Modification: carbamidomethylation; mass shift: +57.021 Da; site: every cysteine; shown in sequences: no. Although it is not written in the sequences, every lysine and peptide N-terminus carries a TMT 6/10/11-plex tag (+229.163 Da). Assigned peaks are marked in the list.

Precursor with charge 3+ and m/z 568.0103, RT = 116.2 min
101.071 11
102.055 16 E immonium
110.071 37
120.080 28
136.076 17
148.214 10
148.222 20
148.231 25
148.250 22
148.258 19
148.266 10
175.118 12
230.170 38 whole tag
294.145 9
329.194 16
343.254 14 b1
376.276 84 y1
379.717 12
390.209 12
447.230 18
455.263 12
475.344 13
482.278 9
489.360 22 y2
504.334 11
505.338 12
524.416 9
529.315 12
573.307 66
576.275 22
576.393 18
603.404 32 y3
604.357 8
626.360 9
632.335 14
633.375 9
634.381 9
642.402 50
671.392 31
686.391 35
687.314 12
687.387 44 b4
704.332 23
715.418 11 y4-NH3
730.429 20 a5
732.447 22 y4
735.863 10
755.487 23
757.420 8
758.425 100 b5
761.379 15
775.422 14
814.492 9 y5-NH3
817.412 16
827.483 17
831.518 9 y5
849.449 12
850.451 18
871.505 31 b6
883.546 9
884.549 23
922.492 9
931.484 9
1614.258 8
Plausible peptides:
  ITENAIVENLK, probability 0.99
Mods: only the fixed ones
Molecular formula: C70[13C]8H134N16[15N]2O23
Share of listed intensity explained: 35%
Backbone bonds with an ion: 8 of 10
Measured neutral mass: 1701.009 Da
Residues the ladder does not order: T2-N4

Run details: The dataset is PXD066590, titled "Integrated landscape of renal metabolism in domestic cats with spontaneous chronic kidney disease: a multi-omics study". Sample organism: Felis catus. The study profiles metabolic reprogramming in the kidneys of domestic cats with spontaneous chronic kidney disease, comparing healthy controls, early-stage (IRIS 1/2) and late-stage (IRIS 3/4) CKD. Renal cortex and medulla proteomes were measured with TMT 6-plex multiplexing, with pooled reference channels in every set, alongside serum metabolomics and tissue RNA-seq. Proteins were proteolysed with trypsin. Acquisition was done on Orbitrap Fusion Lumos.